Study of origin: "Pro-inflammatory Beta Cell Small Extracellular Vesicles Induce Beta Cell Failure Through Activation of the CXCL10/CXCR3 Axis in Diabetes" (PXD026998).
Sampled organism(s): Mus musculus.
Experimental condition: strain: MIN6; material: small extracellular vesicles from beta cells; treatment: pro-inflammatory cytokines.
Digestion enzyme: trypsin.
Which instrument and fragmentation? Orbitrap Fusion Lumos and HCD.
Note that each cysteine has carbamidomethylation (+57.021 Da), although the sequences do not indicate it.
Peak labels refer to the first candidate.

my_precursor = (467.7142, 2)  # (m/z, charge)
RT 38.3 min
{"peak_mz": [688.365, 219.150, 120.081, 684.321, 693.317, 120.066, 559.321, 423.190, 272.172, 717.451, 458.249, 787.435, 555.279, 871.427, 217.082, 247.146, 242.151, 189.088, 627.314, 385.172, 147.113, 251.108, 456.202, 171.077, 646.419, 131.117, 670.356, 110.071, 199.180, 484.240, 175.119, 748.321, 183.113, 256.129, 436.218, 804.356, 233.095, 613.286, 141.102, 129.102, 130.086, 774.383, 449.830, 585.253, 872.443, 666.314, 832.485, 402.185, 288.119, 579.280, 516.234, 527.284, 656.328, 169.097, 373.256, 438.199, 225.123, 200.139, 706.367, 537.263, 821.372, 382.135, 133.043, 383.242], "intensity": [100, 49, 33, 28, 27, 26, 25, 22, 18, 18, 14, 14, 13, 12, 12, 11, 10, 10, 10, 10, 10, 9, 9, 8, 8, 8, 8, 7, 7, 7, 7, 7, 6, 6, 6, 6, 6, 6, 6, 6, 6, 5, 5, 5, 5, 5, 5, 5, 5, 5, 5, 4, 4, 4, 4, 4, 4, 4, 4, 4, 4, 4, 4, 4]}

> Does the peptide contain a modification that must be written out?
No, none.

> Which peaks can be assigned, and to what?
120.066 y1, 251.108 y2, 169.097 b2, 256.129 b3, 456.202 b5, 555.279 b6, 684.321 b7, 233.095 y2-18, 748.321 y7-18, 438.199 b5-18, 537.263 b6-18, 666.314 b7-18, 141.102 a2, 527.284 a6, 656.328 a7

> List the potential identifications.
APSAEVEMT
P(correct): 0.99
Alternatives: none

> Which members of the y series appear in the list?
y1 and y2.

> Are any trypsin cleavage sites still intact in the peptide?
No site was missed.

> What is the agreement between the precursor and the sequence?
The calculated m/z comes out at 467.7130, for an error of +2.7 ppm.